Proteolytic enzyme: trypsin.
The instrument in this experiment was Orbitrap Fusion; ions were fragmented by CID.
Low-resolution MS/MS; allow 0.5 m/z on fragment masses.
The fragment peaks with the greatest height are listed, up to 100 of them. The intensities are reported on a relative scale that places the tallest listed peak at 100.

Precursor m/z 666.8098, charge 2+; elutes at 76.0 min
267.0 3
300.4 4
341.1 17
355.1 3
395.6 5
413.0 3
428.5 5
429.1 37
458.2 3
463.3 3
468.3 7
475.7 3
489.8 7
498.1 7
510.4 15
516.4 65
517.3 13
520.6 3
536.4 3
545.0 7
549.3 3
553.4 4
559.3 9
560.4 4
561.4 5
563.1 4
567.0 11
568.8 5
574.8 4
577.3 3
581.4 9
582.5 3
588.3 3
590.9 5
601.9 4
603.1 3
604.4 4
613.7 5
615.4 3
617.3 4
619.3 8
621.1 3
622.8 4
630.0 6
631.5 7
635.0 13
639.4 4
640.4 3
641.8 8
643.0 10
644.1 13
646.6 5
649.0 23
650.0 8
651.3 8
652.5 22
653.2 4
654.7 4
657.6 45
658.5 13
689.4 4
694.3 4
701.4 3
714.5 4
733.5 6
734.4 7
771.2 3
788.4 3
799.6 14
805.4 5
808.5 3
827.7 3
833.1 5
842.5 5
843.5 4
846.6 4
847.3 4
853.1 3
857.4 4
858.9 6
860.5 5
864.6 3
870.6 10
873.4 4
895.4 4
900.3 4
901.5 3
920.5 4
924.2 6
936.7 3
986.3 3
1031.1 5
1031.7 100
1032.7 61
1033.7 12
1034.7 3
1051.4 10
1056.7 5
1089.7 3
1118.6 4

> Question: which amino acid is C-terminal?
R = arginine.

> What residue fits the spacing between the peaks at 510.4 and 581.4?
The gap is 71.0, which matches alanine (A), residue mass 71.0.

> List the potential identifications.
1. EM(ox)GEAFAADIPR(+10) - 0.99

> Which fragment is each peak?
463.3,b4+
510.4,y4+
516.4,b5-H2O+
517.3,b5-H2O+ 13C
581.4,y5+
582.5,y5+ 13C
652.5,y6+
657.6,prec-H2O++
734.4,b7-H2O+
799.6,y7+
805.4,b8-H2O+
870.6,y8+
920.5,b9-H2O+
1056.7,y10+

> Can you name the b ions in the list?
b4.

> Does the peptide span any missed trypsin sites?
None.

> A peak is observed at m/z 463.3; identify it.
The ion at m/z 463.3 is b4+, corresponding to the first 4 residues (EMGE), charge 1+.

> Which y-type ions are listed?
y4, y5, y6, y7, y8 and y10.